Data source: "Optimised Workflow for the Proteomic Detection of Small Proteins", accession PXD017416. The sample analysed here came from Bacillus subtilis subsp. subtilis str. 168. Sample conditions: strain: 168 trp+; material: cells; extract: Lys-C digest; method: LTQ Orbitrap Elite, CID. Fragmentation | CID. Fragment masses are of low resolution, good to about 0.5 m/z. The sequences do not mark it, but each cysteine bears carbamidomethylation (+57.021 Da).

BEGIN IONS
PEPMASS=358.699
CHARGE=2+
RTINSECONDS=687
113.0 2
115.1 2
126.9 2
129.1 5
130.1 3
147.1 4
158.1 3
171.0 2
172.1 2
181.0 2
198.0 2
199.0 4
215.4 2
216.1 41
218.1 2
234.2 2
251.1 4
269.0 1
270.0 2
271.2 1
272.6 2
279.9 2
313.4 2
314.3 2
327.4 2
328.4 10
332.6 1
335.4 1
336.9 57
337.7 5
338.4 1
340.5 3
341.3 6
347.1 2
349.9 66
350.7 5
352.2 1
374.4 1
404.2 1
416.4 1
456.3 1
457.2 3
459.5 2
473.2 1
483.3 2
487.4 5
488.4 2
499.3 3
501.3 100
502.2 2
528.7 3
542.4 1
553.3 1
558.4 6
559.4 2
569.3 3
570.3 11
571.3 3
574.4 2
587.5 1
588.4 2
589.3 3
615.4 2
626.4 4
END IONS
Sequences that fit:
1. TNPGLSK (confidence 98%)
Formula: C30H53N9O11
Calculated mass: 715.3865 Da
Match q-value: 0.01
Annotated peaks: 129.1 = y1-H2O, 147.1 = y1, 199.0 = b2-NH3, 216.1 = b2, 349.9 = precursor-H2O^2+, 501.3 = y5, 502.2 = y5 isotope, 570.3 = b6, 571.3 = b6 isotope